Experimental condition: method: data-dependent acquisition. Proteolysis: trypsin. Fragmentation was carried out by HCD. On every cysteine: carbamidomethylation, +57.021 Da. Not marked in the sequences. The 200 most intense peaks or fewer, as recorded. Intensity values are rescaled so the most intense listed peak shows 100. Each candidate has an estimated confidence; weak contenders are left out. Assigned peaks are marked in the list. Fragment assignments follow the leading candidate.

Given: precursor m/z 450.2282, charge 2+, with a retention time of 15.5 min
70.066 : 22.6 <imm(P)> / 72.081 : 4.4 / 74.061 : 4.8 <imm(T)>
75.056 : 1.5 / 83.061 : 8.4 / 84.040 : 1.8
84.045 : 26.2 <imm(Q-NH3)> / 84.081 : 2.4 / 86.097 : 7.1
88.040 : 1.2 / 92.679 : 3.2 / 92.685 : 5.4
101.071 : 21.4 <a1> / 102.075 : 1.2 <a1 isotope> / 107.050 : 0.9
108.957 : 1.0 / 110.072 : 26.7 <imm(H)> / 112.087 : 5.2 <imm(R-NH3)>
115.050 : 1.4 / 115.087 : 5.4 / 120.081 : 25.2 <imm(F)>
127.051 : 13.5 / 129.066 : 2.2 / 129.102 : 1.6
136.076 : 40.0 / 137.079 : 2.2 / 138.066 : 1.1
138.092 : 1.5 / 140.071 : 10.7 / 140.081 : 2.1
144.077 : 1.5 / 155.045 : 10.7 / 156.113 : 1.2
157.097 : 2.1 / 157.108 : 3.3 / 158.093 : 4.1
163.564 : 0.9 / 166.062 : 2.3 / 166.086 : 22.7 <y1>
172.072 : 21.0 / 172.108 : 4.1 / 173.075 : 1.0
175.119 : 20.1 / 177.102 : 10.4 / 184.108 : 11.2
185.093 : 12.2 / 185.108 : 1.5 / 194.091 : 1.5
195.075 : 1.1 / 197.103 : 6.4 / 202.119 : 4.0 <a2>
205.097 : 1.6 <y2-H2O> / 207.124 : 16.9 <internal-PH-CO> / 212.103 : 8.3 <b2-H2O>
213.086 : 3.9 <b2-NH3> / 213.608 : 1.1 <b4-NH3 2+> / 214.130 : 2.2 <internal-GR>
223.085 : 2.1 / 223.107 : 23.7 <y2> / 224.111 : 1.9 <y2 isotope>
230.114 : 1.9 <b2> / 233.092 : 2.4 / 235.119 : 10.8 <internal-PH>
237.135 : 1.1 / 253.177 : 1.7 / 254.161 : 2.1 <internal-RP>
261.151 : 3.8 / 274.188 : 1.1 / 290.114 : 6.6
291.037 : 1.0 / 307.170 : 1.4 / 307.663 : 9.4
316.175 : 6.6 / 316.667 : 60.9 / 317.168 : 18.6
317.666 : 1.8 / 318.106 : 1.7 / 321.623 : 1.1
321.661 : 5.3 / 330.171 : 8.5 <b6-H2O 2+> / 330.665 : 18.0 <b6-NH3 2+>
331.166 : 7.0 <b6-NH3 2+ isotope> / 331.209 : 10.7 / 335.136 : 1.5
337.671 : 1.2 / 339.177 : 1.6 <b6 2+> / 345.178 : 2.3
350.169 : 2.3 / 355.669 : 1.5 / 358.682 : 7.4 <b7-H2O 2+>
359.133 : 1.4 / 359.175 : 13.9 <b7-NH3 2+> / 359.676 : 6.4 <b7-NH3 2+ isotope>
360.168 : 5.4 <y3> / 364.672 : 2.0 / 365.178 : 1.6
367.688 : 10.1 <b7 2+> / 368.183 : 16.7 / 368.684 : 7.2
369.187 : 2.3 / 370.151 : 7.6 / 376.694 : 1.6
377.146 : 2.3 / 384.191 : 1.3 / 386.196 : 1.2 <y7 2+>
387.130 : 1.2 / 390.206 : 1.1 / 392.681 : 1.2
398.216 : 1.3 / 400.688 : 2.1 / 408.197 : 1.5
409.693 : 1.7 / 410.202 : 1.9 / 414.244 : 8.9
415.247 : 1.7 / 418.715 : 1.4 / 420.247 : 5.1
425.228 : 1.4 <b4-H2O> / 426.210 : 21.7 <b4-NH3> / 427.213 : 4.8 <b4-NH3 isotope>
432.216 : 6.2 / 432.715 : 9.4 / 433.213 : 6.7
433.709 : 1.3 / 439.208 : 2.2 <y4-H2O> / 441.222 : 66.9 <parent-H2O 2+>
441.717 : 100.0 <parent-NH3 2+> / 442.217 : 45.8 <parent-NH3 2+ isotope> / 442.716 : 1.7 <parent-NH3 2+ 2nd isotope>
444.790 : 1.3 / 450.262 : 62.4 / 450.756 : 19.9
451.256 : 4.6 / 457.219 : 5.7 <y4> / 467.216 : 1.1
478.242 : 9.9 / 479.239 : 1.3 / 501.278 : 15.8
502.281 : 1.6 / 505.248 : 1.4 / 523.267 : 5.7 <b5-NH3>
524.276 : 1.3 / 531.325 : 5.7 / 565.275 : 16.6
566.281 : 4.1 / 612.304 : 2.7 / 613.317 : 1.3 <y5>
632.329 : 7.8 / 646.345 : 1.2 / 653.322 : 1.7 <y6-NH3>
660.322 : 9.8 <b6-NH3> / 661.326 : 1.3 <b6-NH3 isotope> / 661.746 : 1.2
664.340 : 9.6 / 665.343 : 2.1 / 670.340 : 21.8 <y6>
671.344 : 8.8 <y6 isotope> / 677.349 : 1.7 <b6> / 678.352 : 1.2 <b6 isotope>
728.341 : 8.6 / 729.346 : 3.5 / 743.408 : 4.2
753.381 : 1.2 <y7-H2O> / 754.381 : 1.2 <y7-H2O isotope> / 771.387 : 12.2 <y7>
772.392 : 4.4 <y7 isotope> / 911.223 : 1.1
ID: QTGRPHGF
Probability: 0.99
Modified residues: none
Chemical formula: C39H58N14O11
Mass error: +1.0 ppm
Neutral mass: 898.442 Da
Cleavage: one end was not made by the enzyme
Residues the ladder does not order: none